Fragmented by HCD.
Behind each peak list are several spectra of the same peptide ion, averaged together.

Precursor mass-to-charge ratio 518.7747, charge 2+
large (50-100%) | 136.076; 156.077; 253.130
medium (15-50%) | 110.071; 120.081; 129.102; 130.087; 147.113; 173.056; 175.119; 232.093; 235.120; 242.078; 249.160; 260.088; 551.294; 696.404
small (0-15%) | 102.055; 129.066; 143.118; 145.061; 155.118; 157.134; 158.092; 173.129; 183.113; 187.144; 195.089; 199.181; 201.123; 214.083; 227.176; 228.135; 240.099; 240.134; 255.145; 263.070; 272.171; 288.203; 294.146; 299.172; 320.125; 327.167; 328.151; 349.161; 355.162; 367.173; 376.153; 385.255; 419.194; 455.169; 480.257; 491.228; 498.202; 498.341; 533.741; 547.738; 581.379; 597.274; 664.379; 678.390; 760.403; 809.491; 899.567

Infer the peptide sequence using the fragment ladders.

Given a precursor m/z of 518.7747 and a charge of 2+, the neutral mass equals 1035.535 Da.

Here is the y series, read from the C-terminus and starting from water plus a proton (19.018):
y1 156.077: +137.059 = H
y2 253.130: +97.053 = P
y3 367.173: +114.043 = N
y4 480.257: +113.084 = L/I
y5 551.294: +71.037 = A
y6 664.379: +113.085 = L/I
Beyond the last y ion, up to the whole peptide (MH+): 372.16 = perhaps W + W

b series read N-terminus first; origin at a proton (1.007):
b2 173.056: +172.049 = a gap (could be D + G, in either order)
b3 260.088: +87.032 = S

Joining the ladders at b 260.088 and y 664.379: 113.08 = L/I

These singly charged ions give only part of the sequence: [gap 172.049]SLLALNPH. Read L as L or I.

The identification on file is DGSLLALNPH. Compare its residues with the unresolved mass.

172.049 = DG (calculated 172.048)
Peptide mass: 1035.535 Da (calculated).

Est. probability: 99%
Fragment assignments: 253.13: y2; 156.08: y1; 260.09: b3; 235.12: y2-H2O; 110.07: imm. H; 242.08: b3-H2O; 173.06: b2; 551.29: y5; 232.09: a3; 355.16: b4-H2O; 367.17: y3; 664.38: y6; 145.06: a2; 299.17: internal ALN; 480.26: y4; 349.16: y3-H2O